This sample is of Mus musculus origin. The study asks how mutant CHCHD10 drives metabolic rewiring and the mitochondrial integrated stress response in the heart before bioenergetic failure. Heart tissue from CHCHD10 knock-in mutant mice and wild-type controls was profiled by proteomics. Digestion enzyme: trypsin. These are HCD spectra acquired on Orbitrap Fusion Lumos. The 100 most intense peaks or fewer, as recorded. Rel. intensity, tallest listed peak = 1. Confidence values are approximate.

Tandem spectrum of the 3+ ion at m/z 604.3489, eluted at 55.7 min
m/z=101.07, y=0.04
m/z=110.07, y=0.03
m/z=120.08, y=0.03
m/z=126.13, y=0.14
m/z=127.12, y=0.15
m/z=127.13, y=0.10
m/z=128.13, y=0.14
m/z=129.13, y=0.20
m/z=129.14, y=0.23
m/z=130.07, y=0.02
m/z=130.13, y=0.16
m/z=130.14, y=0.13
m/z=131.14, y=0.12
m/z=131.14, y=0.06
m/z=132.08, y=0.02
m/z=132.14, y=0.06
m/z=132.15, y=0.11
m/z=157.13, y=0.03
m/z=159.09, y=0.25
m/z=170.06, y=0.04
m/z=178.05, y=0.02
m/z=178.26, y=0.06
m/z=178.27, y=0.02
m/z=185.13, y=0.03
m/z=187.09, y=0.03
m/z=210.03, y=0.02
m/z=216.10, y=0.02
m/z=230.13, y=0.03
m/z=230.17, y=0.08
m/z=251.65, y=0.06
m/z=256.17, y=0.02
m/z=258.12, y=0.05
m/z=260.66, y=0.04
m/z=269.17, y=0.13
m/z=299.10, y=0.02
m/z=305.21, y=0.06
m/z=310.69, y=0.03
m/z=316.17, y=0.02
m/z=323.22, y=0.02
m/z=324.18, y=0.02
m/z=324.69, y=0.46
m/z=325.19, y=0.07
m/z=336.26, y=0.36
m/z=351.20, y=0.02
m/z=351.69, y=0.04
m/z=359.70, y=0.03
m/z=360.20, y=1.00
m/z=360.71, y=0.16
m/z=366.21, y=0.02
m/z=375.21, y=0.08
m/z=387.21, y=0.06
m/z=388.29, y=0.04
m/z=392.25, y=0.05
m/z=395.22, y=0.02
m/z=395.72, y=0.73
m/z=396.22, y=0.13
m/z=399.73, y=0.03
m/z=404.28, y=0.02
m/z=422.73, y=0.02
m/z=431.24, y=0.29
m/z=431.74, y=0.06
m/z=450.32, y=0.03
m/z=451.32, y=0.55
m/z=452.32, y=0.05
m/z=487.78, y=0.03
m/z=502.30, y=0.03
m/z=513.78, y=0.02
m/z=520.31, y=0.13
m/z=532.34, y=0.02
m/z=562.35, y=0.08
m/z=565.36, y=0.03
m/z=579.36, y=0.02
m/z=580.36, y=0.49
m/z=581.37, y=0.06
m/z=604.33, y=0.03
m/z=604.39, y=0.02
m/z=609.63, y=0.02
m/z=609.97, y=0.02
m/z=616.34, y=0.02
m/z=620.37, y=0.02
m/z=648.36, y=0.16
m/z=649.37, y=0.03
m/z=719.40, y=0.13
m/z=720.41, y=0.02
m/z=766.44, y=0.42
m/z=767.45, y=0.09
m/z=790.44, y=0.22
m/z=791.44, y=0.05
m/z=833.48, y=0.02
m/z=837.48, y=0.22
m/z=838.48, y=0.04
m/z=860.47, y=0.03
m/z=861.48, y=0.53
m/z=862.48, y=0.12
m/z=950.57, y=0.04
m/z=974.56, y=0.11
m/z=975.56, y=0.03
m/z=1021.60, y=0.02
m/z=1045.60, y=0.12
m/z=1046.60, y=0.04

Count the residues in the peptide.
It has 11 residues.

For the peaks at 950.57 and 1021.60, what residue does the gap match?
Subtraction gives 71.03, which matches the residue mass of alanine (A) (71.04).

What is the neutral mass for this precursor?
The calculation (m/z − 1.00728) × 3 returns 1810.025 Da.

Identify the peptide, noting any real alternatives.
(tmtpro)-SQQAAALAWEK(tmtpro), very strong, 99%

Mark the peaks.
mz,ion
101.07,Q immonium
126.13,reporter
127.12,reporter
127.13,reporter
128.13,reporter
129.13,reporter
129.14,reporter
130.13,reporter
130.14,reporter
131.14,reporter
131.14,reporter
132.14,reporter
132.15,reporter
157.13,internal AL-CO
159.09,W immonium
185.13,internal AL
230.13,internal AW-CO
256.17,internal AAL
258.12,internal AW
305.21,cleaved tag
375.21,y3-NH3²⁺
392.25,b1
451.32,y1
452.32,y1 13C
502.30,b2-H2O
520.31,b2
562.35,y2-H2O
580.36,y2
581.37,y2 13C
620.37,a3
648.36,b3
649.37,b3 13C
719.40,b4
720.41,b4 13C
766.44,y3
767.45,y3 13C
790.44,b5
791.44,b5 13C
833.48,a6
837.48,y4
838.48,y4 13C
861.48,b6
862.48,b6 13C
950.57,y5
974.56,b7
975.56,b7 13C
1021.60,y6
1045.60,b8
1046.60,b8 13C

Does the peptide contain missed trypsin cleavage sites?
No missed sites.

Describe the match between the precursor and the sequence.
From the calculated m/z, 604.3484, an error of +0.8 ppm follows.

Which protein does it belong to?
Complement component C6 (C6, E9Q6D8), residues 449 to 459.